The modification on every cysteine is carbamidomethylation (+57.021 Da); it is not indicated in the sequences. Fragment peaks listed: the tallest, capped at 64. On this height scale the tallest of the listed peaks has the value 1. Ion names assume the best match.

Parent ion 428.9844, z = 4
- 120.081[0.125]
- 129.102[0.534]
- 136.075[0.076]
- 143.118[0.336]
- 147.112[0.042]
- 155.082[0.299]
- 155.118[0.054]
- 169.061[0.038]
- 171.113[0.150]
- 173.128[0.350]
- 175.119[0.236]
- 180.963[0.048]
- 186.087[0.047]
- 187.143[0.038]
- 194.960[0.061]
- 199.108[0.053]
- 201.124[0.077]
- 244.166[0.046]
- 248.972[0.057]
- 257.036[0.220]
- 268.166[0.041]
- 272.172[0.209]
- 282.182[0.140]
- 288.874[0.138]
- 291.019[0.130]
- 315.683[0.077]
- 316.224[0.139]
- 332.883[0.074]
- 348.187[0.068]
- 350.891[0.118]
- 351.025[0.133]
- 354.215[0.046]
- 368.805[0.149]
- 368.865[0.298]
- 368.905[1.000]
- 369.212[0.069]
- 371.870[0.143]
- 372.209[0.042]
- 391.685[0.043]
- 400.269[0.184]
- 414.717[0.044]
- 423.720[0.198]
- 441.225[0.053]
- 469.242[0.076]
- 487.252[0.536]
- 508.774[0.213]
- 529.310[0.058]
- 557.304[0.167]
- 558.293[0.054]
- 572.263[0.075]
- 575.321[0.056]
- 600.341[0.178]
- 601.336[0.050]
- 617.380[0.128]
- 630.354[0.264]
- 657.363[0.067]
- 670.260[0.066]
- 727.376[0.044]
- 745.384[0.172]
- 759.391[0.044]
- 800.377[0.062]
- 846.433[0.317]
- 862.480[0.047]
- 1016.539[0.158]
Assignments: 175.119 y1, 268.166 b3-NH3, 272.172 y2, 315.683 y5^2+, 354.215 b4-H2O, 369.212 int PGLT, 371.870 y10^3+, 400.269 y3, 414.717 y7-H2O^2+, 423.720 y7^2+, 469.242 b5-H2O, 487.252 b5, 508.774 y9^2+, 529.310 y4, 557.304 y10^2+, 600.341 b6, 630.354 y5, 727.376 y6-H2O, 745.384 y6, 846.433 y7, 1016.539 y9
Shortlist:
  KGVSDLPGLTDTEKPR | 99%
PTMs: none
Chemical formula: C73H125N21O26
Precursor error: -1.1 ppm
Intensity explained: 37%
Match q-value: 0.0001
Taxon: Arabidopsis thaliana

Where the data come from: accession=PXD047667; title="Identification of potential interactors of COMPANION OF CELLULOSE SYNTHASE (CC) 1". Sample: Arabidopsis thaliana. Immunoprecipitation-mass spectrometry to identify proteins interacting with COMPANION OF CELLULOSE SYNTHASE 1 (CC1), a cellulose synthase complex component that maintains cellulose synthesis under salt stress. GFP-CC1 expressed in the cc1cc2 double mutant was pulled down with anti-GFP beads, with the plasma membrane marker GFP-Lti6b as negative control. Sample conditions: material: seedlings; time: 10 days growth; medium: liquid half-strength Murashige and Skoog with 1% sucrose; extract: microsomal fraction, anti-GFP immunoprecipitation. The protease here was trypsin. Spectra were acquired by HCD fragmentation; the instrument was Q Exactive HF.